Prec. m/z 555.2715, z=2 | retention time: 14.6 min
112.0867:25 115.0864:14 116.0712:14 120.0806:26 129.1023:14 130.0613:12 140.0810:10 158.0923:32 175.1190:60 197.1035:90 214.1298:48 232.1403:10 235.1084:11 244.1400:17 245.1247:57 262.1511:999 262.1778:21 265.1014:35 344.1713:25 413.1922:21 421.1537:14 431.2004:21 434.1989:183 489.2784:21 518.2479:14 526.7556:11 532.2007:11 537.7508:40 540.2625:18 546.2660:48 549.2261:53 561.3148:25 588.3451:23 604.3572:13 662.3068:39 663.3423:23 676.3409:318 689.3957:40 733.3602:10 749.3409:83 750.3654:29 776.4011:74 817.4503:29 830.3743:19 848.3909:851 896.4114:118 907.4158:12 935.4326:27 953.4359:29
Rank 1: GRFSIDGDSR - 99%
Modifications: none | Error: +2.1 ppm | Share of listed intensity explained: 85% | Bonds covered: 9 of 9 | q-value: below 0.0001 | Protein match: Aldose 1-epimerase (Amuc_1309, B2URP8) | Position in protein: 74-83 | Species: Akkermansia muciniphila
Assigned peaks:
Imm-R-NH3 112.0867
Imm-F 120.0806
y1-NH3 158.0923
y1 175.1190
b2-NH3 197.1035
b2 214.1298
int. FS 235.1084
y2-H2O 244.1400
y2-NH3 245.1247
y2 262.1511
b3-NH3 344.1713
b4-NH3 431.2004
y4 434.1989
y9-NH3++ 518.2479
y9++ 526.7556
y5-NH3 532.2007
precursor-H2O++ 546.2660
y5 549.2261
b5 561.3148
y6 662.3068
b6 676.3409
b7 733.3602
y7 749.3409
b8-H2O 830.3743
b8 848.3909
y8 896.4114

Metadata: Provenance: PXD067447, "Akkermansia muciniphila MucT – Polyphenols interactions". Sample species: Akkermansia muciniphila ATCC BAA-835. The sample: strain: MucT (ATCC BAA-835); material: cells; medium: basal medium; treatment: vehicle control; time: 21 h. Enzyme: trypsin. Instrument = Orbitrap Exploris 480; fragmentation = HCD.